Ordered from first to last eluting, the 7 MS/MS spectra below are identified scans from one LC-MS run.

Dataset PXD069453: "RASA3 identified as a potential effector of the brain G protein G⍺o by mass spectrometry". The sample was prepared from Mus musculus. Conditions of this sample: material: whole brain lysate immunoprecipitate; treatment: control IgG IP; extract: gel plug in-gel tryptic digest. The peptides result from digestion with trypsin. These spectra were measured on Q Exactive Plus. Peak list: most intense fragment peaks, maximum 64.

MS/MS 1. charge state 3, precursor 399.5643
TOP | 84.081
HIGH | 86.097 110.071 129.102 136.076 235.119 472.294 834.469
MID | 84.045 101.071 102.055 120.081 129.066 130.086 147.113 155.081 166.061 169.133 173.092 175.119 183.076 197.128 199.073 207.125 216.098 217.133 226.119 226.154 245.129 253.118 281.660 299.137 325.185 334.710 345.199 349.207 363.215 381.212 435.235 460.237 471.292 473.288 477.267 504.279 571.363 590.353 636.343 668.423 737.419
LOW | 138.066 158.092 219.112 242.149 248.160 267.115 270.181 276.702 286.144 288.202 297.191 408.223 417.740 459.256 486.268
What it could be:
#1 KPHPFLQTTK [99%]
Modified residues: none
Matched intensity: 46%
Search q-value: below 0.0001
Source protein: Rho GTPase-activating protein 39 (Arhgap39, P59281)
Order not shown by the fragments: K1-P2
Peaks accounted for:
* 147.113 = y1
* 248.160 = y2
* 349.207 = y3
* 477.267 = y4
* 590.353 = y5
* 737.419 = y6
* 834.469 = y7
* 417.740 = y7²⁺
* 486.268 = y8²⁺
* 226.154 = b2
* 363.215 = b3
* 129.102 = y1-H2O
* 130.086 = y1-NH3
* 459.256 = y4-H2O
* 460.237 = y4-NH3
* 84.045 = imm(Q-NH3)
* 84.081 = imm(K-NH3)
* 86.097 = imm(L/I)
* 101.071 = imm(Q)
* 110.071 = imm(H)
* 120.081 = imm(F)

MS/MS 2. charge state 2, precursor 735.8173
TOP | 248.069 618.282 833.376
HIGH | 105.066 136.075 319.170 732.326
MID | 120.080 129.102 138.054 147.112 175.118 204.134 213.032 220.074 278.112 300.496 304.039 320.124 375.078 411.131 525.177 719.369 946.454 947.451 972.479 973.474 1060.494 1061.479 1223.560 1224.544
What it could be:
#1 SC(cam)YNLTNPSDSGR [99%]
Modified residues: carbamidomethylation on C2
Matched intensity: 72%
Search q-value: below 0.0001
Source protein: Tetratricopeptide repeat protein 7B (Ttc7b, E9Q6P5)
Order not shown by the fragments: S1-C2, P8-D10, S11-G12
Peaks accounted for:
* 175.118 = y1
* 319.170 = y3
* 618.282 = y6
* 732.326 = y7
* 833.376 = y8
* 946.454 = y9
* 1060.494 = y10
* 1223.560 = y11
* 248.069 = b2
* 411.131 = b3
* 525.177 = b4
* 220.074 = a2
* 278.112 = int YN
* 136.075 = imm(Y)
* 947.451 = y9 iso1

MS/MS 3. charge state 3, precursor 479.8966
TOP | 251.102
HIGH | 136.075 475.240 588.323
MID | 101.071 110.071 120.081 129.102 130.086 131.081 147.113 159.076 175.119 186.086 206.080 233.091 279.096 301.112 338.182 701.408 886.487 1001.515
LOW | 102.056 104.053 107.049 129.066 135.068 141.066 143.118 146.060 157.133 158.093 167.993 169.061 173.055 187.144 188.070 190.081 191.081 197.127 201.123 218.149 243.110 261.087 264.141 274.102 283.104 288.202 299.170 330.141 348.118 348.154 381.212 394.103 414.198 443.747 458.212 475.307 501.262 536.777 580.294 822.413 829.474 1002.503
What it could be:
#1 DYSADGQLLHYR [99%]
Modified residues: none
Matched intensity: 76%
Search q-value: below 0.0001
Source protein: Rho GTPase-activating protein 39 (Arhgap39, P59281)
Order not shown by the fragments: D1-Y2, G6-Q7
Peaks accounted for:
* 175.119 = y1
* 338.182 = y2
* 475.240 = y3
* 588.323 = y4
* 701.408 = y5
* 886.487 = y7
* 443.747 = y7²⁺
* 1001.515 = y8
* 501.262 = y8²⁺
* 536.777 = y9²⁺
* 580.294 = y10²⁺
* 279.096 = b2
* 158.093 = y1-NH3
* 458.212 = y3-NH3
* 261.087 = b2-H2O
* 348.118 = b3-H2O
* 251.102 = a2
* 131.081 = int SA-CO
* 141.066 = int SA-H2O
* 159.076 = int SA
* 173.055 = int DG
* 186.086 = int GQ
* 274.102 = int SAD
* 299.170 = int GQL
* 301.112 = int DGQ
* 414.198 = int DGQL
* 101.071 = imm(Q)
* 110.071 = imm(H)
* 136.075 = imm(Y)

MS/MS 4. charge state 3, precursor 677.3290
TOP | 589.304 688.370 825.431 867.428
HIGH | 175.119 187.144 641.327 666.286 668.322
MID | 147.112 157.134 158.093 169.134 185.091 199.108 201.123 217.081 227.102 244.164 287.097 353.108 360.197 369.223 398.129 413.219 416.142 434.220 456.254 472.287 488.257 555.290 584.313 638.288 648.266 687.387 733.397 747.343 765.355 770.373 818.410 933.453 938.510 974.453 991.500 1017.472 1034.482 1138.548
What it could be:
#1 KMSLQVMDTEPEGQSPPR [99%]
Modified residues: none
Matched intensity: 27%
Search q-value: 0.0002
Source protein: Phospholipid phosphatase-related protein type 4 (Plppr4, Q7TME0)
Order not shown by the fragments: K1-V6
Peaks accounted for:
* 175.119 = y1
* 369.223 = y3
* 456.254 = y4
* 584.313 = y5
* 641.327 = y6
* 770.373 = y7
* 867.428 = y8
* 434.220 = y8²⁺
* 687.387 = b6
* 818.410 = b7
* 933.453 = b8
* 1034.482 = b9
* 158.093 = y1-NH3
* 1017.472 = b9-NH3

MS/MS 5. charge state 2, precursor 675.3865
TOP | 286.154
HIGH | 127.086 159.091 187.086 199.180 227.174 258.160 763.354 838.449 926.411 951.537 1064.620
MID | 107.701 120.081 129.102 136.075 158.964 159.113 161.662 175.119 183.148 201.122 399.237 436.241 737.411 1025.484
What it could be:
#1 VWILTSTLTTSK [90%]
Modified residues: none
Matched intensity: 61%
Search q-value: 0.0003
Order not shown by the fragments: V1-W2, S6-L8, T9-K12
Peaks accounted for:
* 436.241 = y4
* 737.411 = y7
* 838.449 = y8
* 951.537 = y9
* 1064.620 = y10
* 286.154 = b2
* 399.237 = b3
* 129.102 = y1-H2O
* 258.160 = a2
* 199.180 = int IL-CO
* 227.174 = int IL
* 159.091 = imm(W)

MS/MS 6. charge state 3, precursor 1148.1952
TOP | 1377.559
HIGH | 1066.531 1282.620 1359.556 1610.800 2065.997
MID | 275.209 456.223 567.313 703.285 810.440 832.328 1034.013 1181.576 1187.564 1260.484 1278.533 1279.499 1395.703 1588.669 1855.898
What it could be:
#1 GDADTKDESEETVPNPFSQLTDQELEEYKK [90%]
Modified residues: none
Matched intensity: 83%
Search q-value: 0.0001
Source protein: Beta-adducin (Add2, Q9QYB8)
Order not shown by the fragments: G1-D7, S9-V13, P14-N15, P16-F17, S18-Q19, Q23-E26, E27-Y28
Peaks accounted for:
* 275.209 = y2
* 567.313 = y4
* 1066.531 = y8
* 1181.576 = y9
* 1282.620 = y10
* 1395.703 = y11
* 1610.800 = y13
* 2065.997 = y17
* 703.285 = b7
* 832.328 = b8
* 1377.559 = b13
* 1588.669 = b15
* 1260.484 = b12-H2O
* 1359.556 = b13-H2O
* 456.223 = int PNPF

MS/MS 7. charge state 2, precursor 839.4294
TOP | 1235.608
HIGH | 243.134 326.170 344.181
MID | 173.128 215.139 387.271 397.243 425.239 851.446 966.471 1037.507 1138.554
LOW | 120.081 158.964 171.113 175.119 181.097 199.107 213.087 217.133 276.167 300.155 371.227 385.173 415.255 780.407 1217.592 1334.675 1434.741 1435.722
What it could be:
#1 IETVPTADAFMDLVR [99%]
Modified residues: none
Matched intensity: 89%
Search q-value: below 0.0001
Source protein: Excitatory amino acid transporter 4 (Slc1a6, O35544)
Order not shown by the fragments: I1-E2, F10-D12, L13-V14
Peaks accounted for:
* 175.119 = y1
* 387.271 = y3
* 780.407 = y6
* 851.446 = y7
* 966.471 = y8
* 1037.507 = y9
* 1138.554 = y10
* 1235.608 = y11
* 1334.675 = y12
* 1435.722 = y13
* 243.134 = b2
* 344.181 = b3
* 1217.592 = y11-H2O
* 326.170 = b3-H2O
* 425.239 = b4-H2O
* 215.139 = a2
* 171.113 = int PT-CO
* 181.097 = int PT-H2O
* 199.107 = int PT
* 385.173 = int PTAD
* 120.081 = imm(F)